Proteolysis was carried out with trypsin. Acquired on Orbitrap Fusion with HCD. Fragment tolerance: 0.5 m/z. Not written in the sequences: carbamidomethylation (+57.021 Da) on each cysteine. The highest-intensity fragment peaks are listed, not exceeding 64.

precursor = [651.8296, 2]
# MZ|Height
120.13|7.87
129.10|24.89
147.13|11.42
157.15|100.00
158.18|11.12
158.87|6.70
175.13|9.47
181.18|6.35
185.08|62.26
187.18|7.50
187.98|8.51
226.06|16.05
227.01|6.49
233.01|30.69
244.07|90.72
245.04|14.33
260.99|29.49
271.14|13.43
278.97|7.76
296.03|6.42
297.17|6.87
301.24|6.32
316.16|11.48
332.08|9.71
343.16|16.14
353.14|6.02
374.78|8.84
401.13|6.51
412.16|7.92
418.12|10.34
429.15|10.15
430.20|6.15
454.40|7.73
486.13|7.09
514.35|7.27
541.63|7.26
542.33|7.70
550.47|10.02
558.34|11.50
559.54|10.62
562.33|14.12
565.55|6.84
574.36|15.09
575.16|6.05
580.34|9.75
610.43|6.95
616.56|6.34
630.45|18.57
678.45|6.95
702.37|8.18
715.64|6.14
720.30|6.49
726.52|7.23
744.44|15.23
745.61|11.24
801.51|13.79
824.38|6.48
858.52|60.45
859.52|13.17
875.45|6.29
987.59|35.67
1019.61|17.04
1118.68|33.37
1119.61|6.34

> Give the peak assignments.
157.15: a2
244.07: y2
185.08: b2
858.52: y8
987.59: y9
1118.68: y10
129.10: y1-H2O
343.16: y3
226.06: y2-H2O
744.44: y6
801.51: y7
859.52: y8 iso1
558.34: y5
316.16: b3
147.13: y1
412.16: y4-H2O
726.52: y6-H2O
616.56: y11²⁺
1119.61: y10 iso1

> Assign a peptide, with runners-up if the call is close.
AIMEGGWQSVPK (99%)

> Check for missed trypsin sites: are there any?
It has none.

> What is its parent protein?
Electron transfer flavoprotein-ubiquinone oxidoreductase (KEC54_23795, A0AAX3WCS3), residues 307 to 318; the same sequence is also encoded elsewhere (other genes: 2).

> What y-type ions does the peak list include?
y1, y2, y3, y5, y6, y7, y8, y9, y10 and y11.

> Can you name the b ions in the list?
b2 and b3.